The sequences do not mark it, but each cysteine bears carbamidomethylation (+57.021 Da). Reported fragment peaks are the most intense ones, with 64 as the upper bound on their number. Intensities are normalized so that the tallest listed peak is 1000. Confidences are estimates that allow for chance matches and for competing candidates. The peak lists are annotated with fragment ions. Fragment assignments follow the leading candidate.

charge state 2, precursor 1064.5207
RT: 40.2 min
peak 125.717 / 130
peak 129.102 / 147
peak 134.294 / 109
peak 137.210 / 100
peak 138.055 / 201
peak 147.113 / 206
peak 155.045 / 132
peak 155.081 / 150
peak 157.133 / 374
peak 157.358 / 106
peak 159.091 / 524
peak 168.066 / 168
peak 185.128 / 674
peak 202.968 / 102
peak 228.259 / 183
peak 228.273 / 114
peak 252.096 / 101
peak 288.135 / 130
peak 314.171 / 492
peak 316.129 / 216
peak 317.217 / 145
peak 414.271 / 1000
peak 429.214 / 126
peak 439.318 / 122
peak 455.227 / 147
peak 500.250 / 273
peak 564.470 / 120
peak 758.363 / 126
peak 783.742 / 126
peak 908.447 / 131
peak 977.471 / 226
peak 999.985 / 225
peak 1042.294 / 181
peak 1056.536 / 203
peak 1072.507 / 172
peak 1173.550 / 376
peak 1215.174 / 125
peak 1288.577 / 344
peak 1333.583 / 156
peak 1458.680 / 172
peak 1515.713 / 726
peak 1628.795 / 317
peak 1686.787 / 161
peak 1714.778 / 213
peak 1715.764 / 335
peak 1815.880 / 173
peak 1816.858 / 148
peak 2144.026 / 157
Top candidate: no peptide assigned
Observed mass: 2127.027 Da

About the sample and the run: The protease here was trypsin. Instrument of acquisition: Q Exactive.